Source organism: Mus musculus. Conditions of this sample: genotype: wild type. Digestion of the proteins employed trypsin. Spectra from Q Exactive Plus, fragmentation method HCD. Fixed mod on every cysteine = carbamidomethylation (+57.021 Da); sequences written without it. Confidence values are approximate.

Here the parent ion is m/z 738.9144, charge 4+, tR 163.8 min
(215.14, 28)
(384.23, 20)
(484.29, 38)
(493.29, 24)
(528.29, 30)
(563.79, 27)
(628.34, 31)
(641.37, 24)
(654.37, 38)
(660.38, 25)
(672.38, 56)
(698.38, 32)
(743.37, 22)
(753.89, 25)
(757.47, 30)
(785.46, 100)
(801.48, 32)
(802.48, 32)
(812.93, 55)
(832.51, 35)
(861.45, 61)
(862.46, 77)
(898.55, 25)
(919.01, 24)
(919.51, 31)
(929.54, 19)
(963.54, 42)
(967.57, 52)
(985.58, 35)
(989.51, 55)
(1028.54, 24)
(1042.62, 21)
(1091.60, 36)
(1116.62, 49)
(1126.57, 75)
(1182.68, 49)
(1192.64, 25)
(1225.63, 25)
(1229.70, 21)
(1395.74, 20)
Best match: RALPFSLISMLVTQGLVHQGYLAANPR
Certainty: 0.99
Elemental formula: C134H218N38O35S
Theoretical neutral mass: 2951.6168 Da
Precursor error: +4.0 ppm
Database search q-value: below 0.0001
Protein match: OCIA domain-containing protein 2 (Ociad2, Q9D8W7)
Taxon: Mus musculus
Observed mass: 2951.628 Da
Labelled peaks:
785.46 → b7
862.46 → y16(2+)
1126.57 → y10
861.45 → y8
672.38 → b6
812.93 → y15(2+)
989.51 → y9
967.57 → b9-18
1116.62 → b10
484.29 → b9-18(2+)
654.37 → b6-18
985.58 → b9
698.38 → y13(2+)
919.51 → y17(2+) isotope
528.29 → y5
757.47 → a7
563.79 → y10(2+)
898.55 → b8
1225.63 → y11
753.89 → y14-17(2+)
641.37 → y6
493.29 → b9(2+)
919.01 → y17(2+)
1229.70 → b11
1395.74 → y13
384.23 → b7-18(2+)